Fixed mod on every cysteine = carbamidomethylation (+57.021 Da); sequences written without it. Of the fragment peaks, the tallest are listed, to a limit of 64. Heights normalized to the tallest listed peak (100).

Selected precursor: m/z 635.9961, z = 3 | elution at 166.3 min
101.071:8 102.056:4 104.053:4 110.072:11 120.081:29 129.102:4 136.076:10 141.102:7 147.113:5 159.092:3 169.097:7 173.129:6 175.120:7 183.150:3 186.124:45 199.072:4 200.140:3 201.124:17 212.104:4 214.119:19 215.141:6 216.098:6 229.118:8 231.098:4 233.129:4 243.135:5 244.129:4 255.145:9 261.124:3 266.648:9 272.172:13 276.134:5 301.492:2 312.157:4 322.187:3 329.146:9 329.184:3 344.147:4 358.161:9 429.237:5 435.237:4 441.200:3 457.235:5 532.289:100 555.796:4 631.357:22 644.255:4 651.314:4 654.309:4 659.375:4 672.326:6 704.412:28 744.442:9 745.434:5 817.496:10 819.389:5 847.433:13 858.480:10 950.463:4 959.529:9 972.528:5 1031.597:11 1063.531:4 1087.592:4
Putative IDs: {"NVDITEFQTNLVPYPR": "50%", "NVDLTEFQTNLVPYPR": "50%"}
Leucine and isoleucine cannot be told apart here.
Annotation (best match):
immonium Q 101.07
immonium E 102.06
immonium F 120.08
immonium Y 136.08
y(1)+ 175.12
a(2)+ 186.12
int. DI-CO 201.12
b(2)+ 214.12
int. IT 215.14
int. TN 216.10
int. DI 229.12
int. TE 231.10
int. PY-CO 233.13
y(2)-NH3+ 255.15
int. PY 261.12
y(4)++ 266.65
y(2)+ 272.17
int. FQ 276.13
b(3)+ 329.15
int. TNL 329.18
int. VDIT 429.24
y(3)+ 435.24
y(4)+ 532.29
y(5)+ 631.36
b(6)-H2O+ 654.31
b(6)+ 672.33
y(6)+ 744.44
b(7)+ 819.39
y(7)+ 858.48
y(8)+ 959.53
y(9)+ 1087.59

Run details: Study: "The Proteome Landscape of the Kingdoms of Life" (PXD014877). Sample conditions: organism: Gallus gallus; fraction: high-pH fraction 7. For digestion, trypsin was used. The peptide ions were fragmented by HCD; the mass spectrometer was Q Exactive.